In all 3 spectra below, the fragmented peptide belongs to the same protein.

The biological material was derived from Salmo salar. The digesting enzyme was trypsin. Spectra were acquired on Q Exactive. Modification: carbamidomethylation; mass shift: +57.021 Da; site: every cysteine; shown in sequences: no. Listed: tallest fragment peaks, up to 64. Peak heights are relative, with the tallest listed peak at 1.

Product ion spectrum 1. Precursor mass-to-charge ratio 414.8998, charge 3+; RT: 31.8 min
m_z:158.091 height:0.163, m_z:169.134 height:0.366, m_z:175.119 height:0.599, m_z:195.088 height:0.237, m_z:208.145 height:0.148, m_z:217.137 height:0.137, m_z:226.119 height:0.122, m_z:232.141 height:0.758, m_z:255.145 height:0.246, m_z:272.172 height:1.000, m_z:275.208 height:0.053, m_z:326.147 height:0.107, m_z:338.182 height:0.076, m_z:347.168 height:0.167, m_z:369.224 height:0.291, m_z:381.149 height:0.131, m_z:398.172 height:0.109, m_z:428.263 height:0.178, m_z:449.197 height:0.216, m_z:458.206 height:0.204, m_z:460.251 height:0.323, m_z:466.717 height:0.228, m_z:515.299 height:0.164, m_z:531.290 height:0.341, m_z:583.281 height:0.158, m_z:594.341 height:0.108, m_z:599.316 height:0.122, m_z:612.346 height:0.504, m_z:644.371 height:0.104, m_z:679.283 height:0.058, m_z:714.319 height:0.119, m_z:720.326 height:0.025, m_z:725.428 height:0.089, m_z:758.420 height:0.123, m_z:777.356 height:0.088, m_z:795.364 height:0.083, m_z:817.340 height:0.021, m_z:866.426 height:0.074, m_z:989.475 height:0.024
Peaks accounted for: y1 +R at 175.12; y2 +G at 232.14; y3 +D at 347.17; y4 +L at 460.25; y5 +A at 531.29; y6 +I at 644.37; y7 +N at 758.42; b5 at 599.32; y1-NH3 at 158.09
Possible sequences:
1) LQDKNIALDGR: confident, 99%

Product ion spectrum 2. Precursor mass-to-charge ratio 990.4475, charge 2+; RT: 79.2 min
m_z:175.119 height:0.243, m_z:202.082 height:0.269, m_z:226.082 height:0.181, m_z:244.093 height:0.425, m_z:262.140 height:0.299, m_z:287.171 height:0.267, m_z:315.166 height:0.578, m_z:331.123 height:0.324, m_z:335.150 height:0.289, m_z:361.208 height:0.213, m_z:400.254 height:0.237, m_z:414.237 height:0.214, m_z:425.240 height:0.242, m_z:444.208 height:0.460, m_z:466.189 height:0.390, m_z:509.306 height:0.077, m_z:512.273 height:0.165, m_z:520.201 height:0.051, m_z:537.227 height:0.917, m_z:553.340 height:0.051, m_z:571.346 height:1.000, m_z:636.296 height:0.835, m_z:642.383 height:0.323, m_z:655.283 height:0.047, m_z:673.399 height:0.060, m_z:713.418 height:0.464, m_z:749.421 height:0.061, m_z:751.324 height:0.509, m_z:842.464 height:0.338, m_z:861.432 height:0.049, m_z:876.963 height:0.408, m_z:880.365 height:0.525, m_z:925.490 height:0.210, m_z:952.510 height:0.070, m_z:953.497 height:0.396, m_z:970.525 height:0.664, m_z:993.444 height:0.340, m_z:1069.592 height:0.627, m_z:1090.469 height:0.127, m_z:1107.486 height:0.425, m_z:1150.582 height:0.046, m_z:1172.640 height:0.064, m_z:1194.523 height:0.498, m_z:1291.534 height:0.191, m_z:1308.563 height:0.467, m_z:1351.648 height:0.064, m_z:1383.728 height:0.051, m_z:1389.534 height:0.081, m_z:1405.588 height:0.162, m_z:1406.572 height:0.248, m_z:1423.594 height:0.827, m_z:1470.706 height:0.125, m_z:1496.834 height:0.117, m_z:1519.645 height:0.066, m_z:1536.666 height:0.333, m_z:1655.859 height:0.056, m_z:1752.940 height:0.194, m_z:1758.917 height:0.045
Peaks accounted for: y1 +R at 175.12; y2 +C at 335.15; y3 +M at 466.19; y4 +A at 537.23; y5 +V at 636.30; y6 +D at 751.32; y7 +E at 880.37; y8 +L at 993.44; y9 +N at 1107.49; y10 +S at 1194.52; y11 +N at 1308.56; y12 +D at 1423.59; y13 +I at 1536.67; b3 +LSN at 315.17; b4 +E at 444.21; y4-NH3 at 520.20; y9-NH3 at 1090.47; y11-NH3 at 1291.53; y12-H2O at 1405.59; y12-NH3 at 1406.57; y13-NH3 at 1519.65; a3 at 287.17; SN internal at 202.08; NE-H2O internal at 226.08; NE internal at 244.09; SNE internal at 331.12
Possible sequences:
1) LSNEIDNSNLEDVAMCR: confident, 99%

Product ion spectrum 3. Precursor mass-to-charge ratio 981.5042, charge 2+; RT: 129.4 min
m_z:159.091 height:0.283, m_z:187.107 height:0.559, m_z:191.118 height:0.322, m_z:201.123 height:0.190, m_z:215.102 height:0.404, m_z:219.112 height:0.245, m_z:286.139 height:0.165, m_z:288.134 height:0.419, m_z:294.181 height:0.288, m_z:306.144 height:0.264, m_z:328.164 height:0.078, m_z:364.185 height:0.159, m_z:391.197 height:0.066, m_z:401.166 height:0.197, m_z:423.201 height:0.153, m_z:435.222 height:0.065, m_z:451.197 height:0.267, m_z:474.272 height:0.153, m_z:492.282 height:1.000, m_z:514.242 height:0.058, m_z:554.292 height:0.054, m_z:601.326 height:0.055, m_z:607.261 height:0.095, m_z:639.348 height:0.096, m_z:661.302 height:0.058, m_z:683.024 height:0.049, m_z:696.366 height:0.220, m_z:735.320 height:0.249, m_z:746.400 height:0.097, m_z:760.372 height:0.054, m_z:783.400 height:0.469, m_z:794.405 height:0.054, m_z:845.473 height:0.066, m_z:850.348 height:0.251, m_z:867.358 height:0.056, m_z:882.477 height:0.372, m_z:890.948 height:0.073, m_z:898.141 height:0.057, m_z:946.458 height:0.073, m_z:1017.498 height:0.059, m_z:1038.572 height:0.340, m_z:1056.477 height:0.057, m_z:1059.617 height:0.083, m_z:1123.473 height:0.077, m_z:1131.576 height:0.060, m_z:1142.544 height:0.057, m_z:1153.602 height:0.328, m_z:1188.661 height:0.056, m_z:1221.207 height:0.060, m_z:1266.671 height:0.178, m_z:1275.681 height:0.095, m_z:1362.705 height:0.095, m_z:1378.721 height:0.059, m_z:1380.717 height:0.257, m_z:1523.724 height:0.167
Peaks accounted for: y2 +FK at 294.18; y4 +PT at 492.28; y5 +F at 639.35; y6 +G at 696.37; y7 +S at 783.40; y8 +V at 882.48; y10 +GV at 1038.57; y11 +D at 1153.60; y12 +L at 1266.67; y13 +N at 1380.72; b2 +AF at 219.11; b3 +S at 306.14; y4-H2O at 474.27; y13-H2O at 1362.71; b3-H2O at 288.13; b4-H2O at 451.20; a2 at 191.12; VS internal at 187.11; LDG internal at 286.14; SYI internal at 364.19; YIN internal at 391.20
Possible sequences:
1) AFSYINLDGVVSGFPTFK: confident, 99%

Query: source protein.
Transferrin receptor protein 1 (tfr1a, A0A1S3QWQ7).

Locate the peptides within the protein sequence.
LQDKNIALDGR (245-255), AFSYINLDGVVSGFPTFK (476-493), LSNEIDNSNLEDVAMCR (667-683).

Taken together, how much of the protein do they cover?
The sequence coverage is 46 of 771 residues, equal to 6%.